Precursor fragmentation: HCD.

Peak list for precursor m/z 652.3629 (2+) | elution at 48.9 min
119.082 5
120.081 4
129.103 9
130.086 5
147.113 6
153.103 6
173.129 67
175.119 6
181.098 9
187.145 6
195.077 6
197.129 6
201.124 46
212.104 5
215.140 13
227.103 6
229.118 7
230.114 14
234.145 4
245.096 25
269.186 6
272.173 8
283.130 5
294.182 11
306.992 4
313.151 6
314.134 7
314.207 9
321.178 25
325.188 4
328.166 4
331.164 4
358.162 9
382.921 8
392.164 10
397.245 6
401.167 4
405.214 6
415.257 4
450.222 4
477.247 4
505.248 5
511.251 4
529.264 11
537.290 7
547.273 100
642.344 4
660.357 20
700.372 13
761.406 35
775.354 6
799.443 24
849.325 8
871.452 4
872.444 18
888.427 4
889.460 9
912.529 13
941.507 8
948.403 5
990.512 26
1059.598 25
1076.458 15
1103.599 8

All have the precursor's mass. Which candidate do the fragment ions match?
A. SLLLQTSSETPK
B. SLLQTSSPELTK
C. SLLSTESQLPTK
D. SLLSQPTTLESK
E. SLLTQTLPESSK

Candidate E.

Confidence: 90%
Explained peaks: y1-H2O (129.10), y1-NH3 (130.09), y1 (147.11), a2 (173.13), internal LT-CO (187.15), internal LT-H2O (197.13), b2 (201.12), internal TQ-H2O (212.10), internal LT (215.14), internal PE (227.10), internal TQ (230.11), y2 (234.15), internal TQT-H2O (313.15), internal PES (314.13), b3 (314.21), y3 (321.18), internal TQT (331.16), b4-H2O (397.25), internal PESS (401.17), b4 (415.26), y4 (450.22), y5-H2O (529.26), y5 (547.27), y6-H2O (642.34), y6 (660.36), y7 (761.41), y8-H2O (871.45), y8-NH3 (872.44), y8 (889.46), y9 (990.51), y10 (1103.60)